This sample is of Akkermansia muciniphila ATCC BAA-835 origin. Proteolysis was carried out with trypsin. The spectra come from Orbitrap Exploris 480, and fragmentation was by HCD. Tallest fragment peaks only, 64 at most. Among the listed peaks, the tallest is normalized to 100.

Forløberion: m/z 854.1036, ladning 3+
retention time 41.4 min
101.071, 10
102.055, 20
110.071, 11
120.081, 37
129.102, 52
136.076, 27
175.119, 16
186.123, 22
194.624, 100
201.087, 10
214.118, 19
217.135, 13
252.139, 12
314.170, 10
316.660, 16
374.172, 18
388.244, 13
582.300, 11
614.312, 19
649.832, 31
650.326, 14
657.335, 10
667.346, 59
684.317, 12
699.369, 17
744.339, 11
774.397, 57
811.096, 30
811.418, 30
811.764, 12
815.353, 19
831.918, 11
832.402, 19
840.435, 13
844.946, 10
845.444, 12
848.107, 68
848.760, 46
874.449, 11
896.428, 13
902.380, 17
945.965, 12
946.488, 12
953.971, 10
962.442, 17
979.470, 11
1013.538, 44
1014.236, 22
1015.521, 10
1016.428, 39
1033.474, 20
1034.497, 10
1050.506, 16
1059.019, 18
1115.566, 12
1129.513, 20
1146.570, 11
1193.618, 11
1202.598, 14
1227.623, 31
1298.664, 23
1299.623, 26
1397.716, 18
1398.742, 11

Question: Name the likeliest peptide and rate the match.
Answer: EAIISRVEDVDAVLAFAEEDRGR, 99%

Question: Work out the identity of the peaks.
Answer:
  175.119 y(1)
  388.244 y(3)
  194.624 y(3)++
  252.139 y(4)++
  316.660 y(5)++
  832.402 y(7)
  979.470 y(8)
  1050.506 y(9)
  582.300 y(10)++
  667.346 y(12)++
  774.397 y(14)++
  831.918 y(15)++
  896.428 y(16)++
  945.965 y(17)++
  811.096 y(22)+++
  201.087 b(2)
  314.170 b(3)
  1013.538 b(9)
  1227.623 b(11)
  614.312 b(11)++
  1298.664 b(12)
  649.832 b(12)++
  1397.716 b(13)
  699.369 b(13)++
  1193.618 b(22)++
  744.339 y(6)-NH3
  815.353 y(7)-NH3
  962.442 y(8)-NH3
  1033.474 y(9)-NH3
  1146.570 y(10)-NH3
  1015.521 y(18)-NH3++
  1059.019 y(19)-NH3++
  1115.566 y(20)-NH3++
  102.055 a(1)
  848.107 precursor-H2O+++
  120.081 imm F